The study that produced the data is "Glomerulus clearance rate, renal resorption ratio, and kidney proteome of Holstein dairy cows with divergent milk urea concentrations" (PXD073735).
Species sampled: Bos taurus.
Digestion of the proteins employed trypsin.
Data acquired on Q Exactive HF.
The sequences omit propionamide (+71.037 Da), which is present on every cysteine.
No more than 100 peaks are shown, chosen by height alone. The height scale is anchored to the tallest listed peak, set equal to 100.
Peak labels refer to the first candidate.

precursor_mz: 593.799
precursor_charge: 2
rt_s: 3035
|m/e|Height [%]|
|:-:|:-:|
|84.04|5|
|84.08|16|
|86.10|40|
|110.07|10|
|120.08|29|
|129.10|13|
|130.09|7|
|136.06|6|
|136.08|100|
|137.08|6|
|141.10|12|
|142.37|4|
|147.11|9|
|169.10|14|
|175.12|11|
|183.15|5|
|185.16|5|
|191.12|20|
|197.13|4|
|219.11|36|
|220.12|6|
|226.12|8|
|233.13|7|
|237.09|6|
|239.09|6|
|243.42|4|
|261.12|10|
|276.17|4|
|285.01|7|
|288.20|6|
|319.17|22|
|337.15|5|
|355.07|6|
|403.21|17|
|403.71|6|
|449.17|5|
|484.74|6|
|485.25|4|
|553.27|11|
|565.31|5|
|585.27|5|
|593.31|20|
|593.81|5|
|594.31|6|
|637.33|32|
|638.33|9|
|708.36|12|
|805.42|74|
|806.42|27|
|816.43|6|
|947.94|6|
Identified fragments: 136.08 -> Imm-Y, 805.42 -> y7, 219.11 -> b2, 637.33 -> y5, 120.08 -> Imm-F, 806.42 -> y7 isotope, 319.17 -> y5 2+, 191.12 -> a2, 403.21 -> y7 2+, 169.10 -> PA internal, 141.10 -> PA-CO internal, 708.36 -> y6, 175.12 -> y1, 261.12 -> YP internal, 638.33 -> y5 isotope, 233.13 -> YP-CO internal, 484.74 -> y8 2+, 220.12 -> b2 isotope, 137.08 -> Imm-Y isotope, 403.71 -> y7 2+ isotope, 585.27 -> precursor-NH3 2+, 276.17 -> y2
Sequences that fit:
  FAYPAPYTTR (confidence 99%)
Modifications: none | Bond coverage: 6 of 9 | From protein: 55 kDa erythrocyte membrane protein (MPP1, Q17QN6) | Location: 310-319 | Species: Bos taurus | Precursor neutral mass: 1185.583 Da | Stretches of unproven order: F1-A2, P6-T8